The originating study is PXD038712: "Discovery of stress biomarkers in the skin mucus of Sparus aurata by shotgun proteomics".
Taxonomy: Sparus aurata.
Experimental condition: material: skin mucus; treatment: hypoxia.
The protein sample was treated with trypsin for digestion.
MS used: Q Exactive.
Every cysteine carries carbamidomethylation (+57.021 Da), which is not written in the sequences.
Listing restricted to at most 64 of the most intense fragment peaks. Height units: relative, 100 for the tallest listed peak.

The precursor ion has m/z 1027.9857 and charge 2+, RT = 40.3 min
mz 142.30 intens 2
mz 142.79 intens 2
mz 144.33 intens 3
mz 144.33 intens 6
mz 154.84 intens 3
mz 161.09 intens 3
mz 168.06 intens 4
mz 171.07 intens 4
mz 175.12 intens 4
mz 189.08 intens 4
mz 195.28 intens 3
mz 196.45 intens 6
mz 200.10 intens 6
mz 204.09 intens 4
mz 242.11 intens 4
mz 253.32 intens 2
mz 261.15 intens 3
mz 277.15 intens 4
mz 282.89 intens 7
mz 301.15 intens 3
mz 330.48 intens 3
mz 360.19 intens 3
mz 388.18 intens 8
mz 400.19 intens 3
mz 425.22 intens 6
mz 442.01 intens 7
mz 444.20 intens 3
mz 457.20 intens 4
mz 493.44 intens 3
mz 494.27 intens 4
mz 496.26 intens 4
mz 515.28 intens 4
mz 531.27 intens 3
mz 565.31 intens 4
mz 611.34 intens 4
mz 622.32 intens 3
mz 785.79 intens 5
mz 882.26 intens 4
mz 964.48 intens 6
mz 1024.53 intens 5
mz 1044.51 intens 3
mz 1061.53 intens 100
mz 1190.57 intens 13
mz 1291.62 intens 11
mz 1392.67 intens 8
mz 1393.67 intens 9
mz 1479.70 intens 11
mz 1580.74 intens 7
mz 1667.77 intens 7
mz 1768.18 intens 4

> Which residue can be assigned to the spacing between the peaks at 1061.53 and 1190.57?
The residue matching the gap of 129.04 is glutamate (E), residue mass 129.04.

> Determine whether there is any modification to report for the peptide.
No modifications to list.

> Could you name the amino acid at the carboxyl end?
That is arginine (R).

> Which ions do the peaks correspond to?
161.09 (a2); 171.07 (b2-H2O); 175.12 (y1); 189.08 (b2); 200.10 (int(AQ)); 242.11 (b3-H2O); 301.15 (int(TAQ)); 360.19 (a4); 388.18 (b4); 457.20 (b5-H2O); 494.27 (y4); 531.27 (y10++); 565.31 (y5); 964.48 (y9); 1044.51 (y10-NH3); 1061.53 (y10); 1190.57 (y11); 1291.62 (y12); 1392.67 (y13); 1393.67 (y13 isotope); 1479.70 (y14); 1580.74 (y15); 1667.77 (y16)

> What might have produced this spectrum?
STAQSTSTTEPPSSQATAFR
Certainty: very high, 99%

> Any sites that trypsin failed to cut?
Count: 0.

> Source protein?
Polymerase (DNA-directed), delta interacting protein 3 (poldip3, A0A671UKT3), residues 438 to 457.

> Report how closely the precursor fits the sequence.
The deviation from the calculated m/z of 1027.9849 is +0.8 ppm.